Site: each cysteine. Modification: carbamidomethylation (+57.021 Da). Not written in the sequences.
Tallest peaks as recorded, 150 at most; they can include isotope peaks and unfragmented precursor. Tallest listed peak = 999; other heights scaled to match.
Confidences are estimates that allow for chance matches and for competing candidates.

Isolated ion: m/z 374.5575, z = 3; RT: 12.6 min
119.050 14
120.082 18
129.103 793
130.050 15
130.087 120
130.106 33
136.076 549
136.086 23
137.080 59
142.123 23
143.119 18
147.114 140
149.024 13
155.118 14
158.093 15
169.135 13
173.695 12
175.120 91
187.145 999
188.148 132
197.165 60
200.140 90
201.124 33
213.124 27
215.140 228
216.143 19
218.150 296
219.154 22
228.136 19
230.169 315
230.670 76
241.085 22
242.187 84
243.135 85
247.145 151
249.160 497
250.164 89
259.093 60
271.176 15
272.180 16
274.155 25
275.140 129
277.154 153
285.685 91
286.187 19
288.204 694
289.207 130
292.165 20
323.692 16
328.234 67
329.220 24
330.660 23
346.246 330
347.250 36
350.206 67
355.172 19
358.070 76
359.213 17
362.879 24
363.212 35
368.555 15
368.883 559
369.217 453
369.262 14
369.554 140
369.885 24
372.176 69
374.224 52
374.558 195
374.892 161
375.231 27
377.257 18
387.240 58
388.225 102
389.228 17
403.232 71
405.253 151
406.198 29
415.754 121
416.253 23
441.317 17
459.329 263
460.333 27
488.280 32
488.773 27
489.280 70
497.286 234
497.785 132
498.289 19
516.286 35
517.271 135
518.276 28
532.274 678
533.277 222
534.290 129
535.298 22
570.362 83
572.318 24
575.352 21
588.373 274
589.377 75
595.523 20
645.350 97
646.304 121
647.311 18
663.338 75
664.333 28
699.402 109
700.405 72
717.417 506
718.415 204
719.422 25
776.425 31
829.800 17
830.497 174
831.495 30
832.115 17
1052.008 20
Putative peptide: KYLEELKAK, probability 99%
Calculated mass: 1120.6492 Da; Bonds covered: 8 of 8; Source protein: Coiled-coil domain-containing protein 92 (CCDC92, Q53HC0); Precursor neutral mass: 1120.651 Da
Marked peaks:
129.10	y(1)-H2O
130.09	y(1)-NH3
130.11	y(1)-H2O 13C
136.08	imm Y
137.08	imm Y 13C
147.11	y(1)
200.14	y(2)-H2O
201.12	y(2)-NH3
215.14	internal LE-CO
216.14	internal LE-CO 13C
218.15	y(2)
219.15	y(2) 13C
230.17	y(4)²⁺
230.67	y(4)²⁺ 13C
241.09	internal EE-H2O
242.19	internal LK
243.14	internal LE
249.16	internal YL-CO
250.16	internal YL-CO 13C
259.09	internal EE
274.16	b(2)-H2O
275.14	b(2)-NH3
277.15	internal YL
285.69	y(5)-H2O²⁺
286.19	y(5)-H2O²⁺ 13C
292.17	b(2)
328.23	y(3)-H2O
329.22	y(3)-NH3
346.25	y(3)
347.25	y(3) 13C
350.21	y(6)-H2O²⁺
359.21	y(6)²⁺
368.56	parent-H2O³⁺
368.88	parent-NH3³⁺
369.22	parent-NH3³⁺ 13C
369.55	parent-NH3³⁺ 13C2
369.89	parent-NH3³⁺ 13C3
372.18	internal LEE
374.56	parent³⁺
374.89	parent³⁺ 13C
377.26	a(3)
387.24	b(3)-H2O
388.23	b(3)-NH3
389.23	b(3)-NH3 13C
405.25	b(3)
406.20	internal YLE
415.75	y(7)²⁺
416.25	y(7)²⁺ 13C
441.32	y(4)-H2O
459.33	y(4)
460.33	y(4) 13C
488.28	b(8)²⁺
488.77	y(8)-NH3²⁺
497.29	y(8)²⁺
497.79	y(8)²⁺ 13C
498.29	y(8)²⁺ 13C2
516.29	b(4)-H2O
517.27	b(4)-NH3
518.28	b(4)-NH3 13C
534.29	b(4)
535.30	b(4) 13C
570.36	y(5)-H2O
588.37	y(5)
589.38	y(5) 13C
646.30	b(5)-NH3
647.31	b(5)-NH3 13C
663.34	b(5)
699.40	y(6)-H2O
700.41	y(6)-H2O 13C
717.42	y(6)
718.42	y(6) 13C
719.42	y(6) 13C2
776.43	b(6)
830.50	y(7)
831.50	y(7) 13C

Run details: Organism(s): Homo sapiens. Protein digestion was performed with trypsin. Precursors were fragmented using HCD.